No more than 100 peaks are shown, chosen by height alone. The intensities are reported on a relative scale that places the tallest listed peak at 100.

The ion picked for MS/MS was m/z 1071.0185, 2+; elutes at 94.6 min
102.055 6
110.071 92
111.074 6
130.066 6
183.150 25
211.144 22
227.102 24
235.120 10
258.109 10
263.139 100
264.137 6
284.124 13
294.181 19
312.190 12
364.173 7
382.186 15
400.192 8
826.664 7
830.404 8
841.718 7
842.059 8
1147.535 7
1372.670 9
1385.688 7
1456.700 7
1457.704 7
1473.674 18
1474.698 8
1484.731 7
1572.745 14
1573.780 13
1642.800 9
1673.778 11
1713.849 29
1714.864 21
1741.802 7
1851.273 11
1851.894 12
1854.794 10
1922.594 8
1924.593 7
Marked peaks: 263.139: y2, 1473.674: y12, 1572.745: y13, 1673.778: y14, 258.109: b3, 382.186: y3-H2O, 183.150: internal PL-CO, 211.144: internal PL, 227.102: internal EP, 235.120: internal HP, 284.124: internal GEP, 294.181: internal PLT-H2O, 312.190: internal PLT, 102.055: E immonium, 110.071: H immonium, 111.074: H immonium 13C
Sequence: AGEPLTVTDEGREWTVHPF
Match confidence: 90%
Close rivals: -
Chemical formula: C96H141N25O31 | Monoisotopic mass: 2140.0225 Da | Intensity explained: 63% | Specificity: one end was not made by the enzyme | Stretches of unproven order: A1-E3, P4-L5, T8-H17, P18-F19

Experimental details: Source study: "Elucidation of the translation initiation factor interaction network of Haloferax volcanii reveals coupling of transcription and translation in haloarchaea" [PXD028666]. The sample derives from Haloferax volcanii. Nickel-chelating Sepharose affinity eluates dialyzed, trypsin digested, C18 desalted; nanoLC on 50 cm C18 column, Orbitrap Velos Pro, data-dependent CID or HCD MS/MS; Proteome Discoverer SEQUEST search. Conditions of this sample: material: cytoplasmic extract, nickel affinity eluate; extract: His6-tag co-affinity isolation, tryptic digest. Proteolysis was carried out with trypsin. Mass spectrometer LTQ Orbitrap Velos, fragmentation HCD.